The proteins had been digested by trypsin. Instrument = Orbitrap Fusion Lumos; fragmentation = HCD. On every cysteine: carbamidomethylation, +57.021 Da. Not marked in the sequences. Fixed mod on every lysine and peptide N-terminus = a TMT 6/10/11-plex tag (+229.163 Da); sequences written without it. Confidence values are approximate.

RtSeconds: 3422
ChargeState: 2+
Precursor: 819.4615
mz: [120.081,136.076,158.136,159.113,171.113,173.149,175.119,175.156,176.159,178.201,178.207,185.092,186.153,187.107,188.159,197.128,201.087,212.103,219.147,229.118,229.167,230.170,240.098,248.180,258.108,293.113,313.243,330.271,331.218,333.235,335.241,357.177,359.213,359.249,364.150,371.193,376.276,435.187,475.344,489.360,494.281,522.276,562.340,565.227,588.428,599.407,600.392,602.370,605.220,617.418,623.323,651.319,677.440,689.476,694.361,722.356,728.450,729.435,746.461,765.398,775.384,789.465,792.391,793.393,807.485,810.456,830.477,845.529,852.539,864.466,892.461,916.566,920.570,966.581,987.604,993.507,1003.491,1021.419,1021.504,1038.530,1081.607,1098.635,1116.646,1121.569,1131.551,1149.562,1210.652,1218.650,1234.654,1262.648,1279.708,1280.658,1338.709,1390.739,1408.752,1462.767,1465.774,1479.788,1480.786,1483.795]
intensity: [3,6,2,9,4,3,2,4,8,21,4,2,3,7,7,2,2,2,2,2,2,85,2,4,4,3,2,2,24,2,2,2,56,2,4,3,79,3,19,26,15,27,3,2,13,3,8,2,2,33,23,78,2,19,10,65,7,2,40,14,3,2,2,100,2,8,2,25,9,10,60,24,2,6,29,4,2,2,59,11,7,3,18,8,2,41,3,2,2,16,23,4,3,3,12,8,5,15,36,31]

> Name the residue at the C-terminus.
Lysine (K)

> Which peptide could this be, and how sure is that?
1) EYEAAVEQLK 0.99

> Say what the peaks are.
imm(Y) at 136.076; internal AV at 171.113; internal EA at 201.087; internal VE at 229.118; whole tag at 230.170; internal EQ-H2O at 240.098; internal EQ at 258.108; internal YE at 293.113; a1 at 331.218; internal VEQ at 357.177; b1 at 359.213; y1-NH3 at 359.249; internal YEA at 364.150; internal EQL at 371.193; y1 at 376.276; internal YEAA at 435.187; y2 at 489.360; a2 at 494.281; b2 at 522.276; y3-H2O at 599.407; y3-NH3 at 600.392; y3 at 617.418; a3 at 623.323; b3 at 651.319; a4 at 694.361; b4 at 722.356; y4-H2O at 728.450; y4-NH3 at 729.435; y4 at 746.461; a5 at 765.398; b5-H2O at 775.384; b5 at 793.393; precursor-H2O²⁺ at 810.456; y5 at 845.529; a6 at 864.466; b6 at 892.461; y6 at 916.566; y7 at 987.604; a7 at 993.507; b7-H2O at 1003.491; b7 at 1021.504; y8-H2O at 1098.635; y8 at 1116.646; a8 at 1121.569; b8-H2O at 1131.551; b8 at 1149.562; a9 at 1234.654; b9 at 1262.648; y9 at 1279.708